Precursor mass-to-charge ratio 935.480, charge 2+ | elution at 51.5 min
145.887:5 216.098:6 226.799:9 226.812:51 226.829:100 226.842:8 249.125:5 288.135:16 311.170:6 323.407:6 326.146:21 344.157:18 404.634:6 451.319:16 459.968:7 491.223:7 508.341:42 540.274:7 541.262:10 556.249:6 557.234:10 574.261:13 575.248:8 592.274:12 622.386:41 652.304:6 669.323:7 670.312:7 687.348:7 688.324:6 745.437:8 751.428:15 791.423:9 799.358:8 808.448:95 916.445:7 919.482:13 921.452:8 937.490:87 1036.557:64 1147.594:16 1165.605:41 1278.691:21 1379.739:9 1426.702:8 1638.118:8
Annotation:
m/z 451.319: y1+ +K(+304.21)
m/z 508.341: y2+ +G
m/z 622.386: y3+ +N
m/z 751.428: y4+ +E
m/z 808.448: y5+ +G
m/z 937.490: y6+ +E
m/z 1036.557: y7+ +V
m/z 1165.605: y8+ +E
m/z 1278.691: y9+ +L
m/z 1379.739: y10+ +T
m/z 249.125: b2+ +FT
m/z 491.223: b5+ +GAN
m/z 592.274: b6+ +T
m/z 791.423: y5-NH3+
m/z 919.482: y6-H2O+
m/z 1147.594: y8-H2O+
m/z 288.135: b3-H2O+
m/z 574.261: b6-H2O+
m/z 575.248: b6-NH3+
m/z 687.348: b7-H2O+
m/z 688.324: b7-NH3+
m/z 916.445: b9-NH3+
m/z 216.098: NT internal
m/z 344.157: TGAN internal
Best match: FTGANTLEVEGENGK(+304.21), high
Calculated mass: 1868.9441 Da
Intensity explained: 65%
Backbone bonds with an ion: 11 of 14
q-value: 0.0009

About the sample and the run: enzyme=trypsin. Source instrument: Orbitrap Fusion Lumos.